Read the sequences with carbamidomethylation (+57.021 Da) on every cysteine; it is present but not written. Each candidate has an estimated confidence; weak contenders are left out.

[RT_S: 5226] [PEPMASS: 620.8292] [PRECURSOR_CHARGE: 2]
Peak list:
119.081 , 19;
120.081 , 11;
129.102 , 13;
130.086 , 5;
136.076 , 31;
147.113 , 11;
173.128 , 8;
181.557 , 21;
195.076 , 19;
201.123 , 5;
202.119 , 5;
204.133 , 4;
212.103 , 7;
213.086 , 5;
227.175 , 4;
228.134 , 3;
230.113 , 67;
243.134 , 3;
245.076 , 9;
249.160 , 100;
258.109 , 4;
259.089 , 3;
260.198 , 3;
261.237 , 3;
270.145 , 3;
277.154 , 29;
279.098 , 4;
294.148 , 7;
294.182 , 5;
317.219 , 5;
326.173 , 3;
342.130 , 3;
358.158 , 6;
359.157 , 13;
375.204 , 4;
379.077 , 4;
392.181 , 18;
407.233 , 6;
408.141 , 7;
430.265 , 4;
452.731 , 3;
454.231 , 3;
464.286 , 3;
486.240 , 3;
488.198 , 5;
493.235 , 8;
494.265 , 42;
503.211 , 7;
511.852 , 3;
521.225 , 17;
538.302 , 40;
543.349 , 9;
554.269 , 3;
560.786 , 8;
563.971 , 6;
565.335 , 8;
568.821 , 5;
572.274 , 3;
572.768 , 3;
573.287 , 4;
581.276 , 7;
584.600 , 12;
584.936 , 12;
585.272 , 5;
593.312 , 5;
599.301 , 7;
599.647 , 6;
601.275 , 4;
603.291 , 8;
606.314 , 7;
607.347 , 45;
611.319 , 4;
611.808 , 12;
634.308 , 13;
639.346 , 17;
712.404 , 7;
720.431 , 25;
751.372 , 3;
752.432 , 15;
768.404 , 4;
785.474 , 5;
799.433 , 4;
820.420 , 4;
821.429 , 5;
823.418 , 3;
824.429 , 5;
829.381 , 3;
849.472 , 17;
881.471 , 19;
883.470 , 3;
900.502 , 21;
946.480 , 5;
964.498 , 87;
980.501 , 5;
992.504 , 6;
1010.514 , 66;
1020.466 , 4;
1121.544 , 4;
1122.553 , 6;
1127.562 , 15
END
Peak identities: {"y1-H2O+": 129.102, "y1-NH3+": 130.086, "Imm-Y": 136.076, "y1+": 147.113, "IS-CO internal": 173.128, "IS internal": 201.123, "II internal": 227.175, "EI internal": 243.134, "DE internal": 245.076, "a2+": 249.160, "b2+": 277.154, "YD internal": 279.098, "y2+": 294.148, "DEI internal": 358.158, "b3+": 392.181, "y3+": 407.233, "YDE internal": 408.141, "y4-CH4SO+": 430.265, "y4+": 494.265, "b4-H2O+": 503.211, "b4+": 521.225, "y5-CH4SO+": 543.349, "a5+": 606.314, "y5+": 607.347, "b5+": 634.308, "y6+": 720.431, "y7-CH4SO+": 785.474, "y7+": 849.472, "y8-CH4SO+": 900.502, "y8+": 964.498, "y9+": 1127.562}
Peptide call: LYDEIISLM[+15.9949]K
Match probability: 0.99
Also possible: none in contention
Modified residues: oxidation on M9 | Molecular formula: C56H93N11O18S | Calculated monoisotopic mass: 1239.6421 Da | Matched intensity: 49% | Bonds covered: 9 of 9 | Source protein: Lysosomal acid lipase/cholesteryl ester hydrolase (Lipa, Q9Z0M5) | Protein positions: 385-394 | Taxon: Mus musculus

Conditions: Sample species: Mus musculus. Conditions of this sample: strain: immortalized bone-marrow-derived macrophages (iBMDM); material: cells; genotype: wild type; treatment: Pam3CSK4 priming then transfected Kdo2-lipid A (double stimulation); time: 6 h priming then 24 h transfection. The sample was digested using trypsin. Recorded with HCD fragmentation (instrument: LTQ Orbitrap Elite).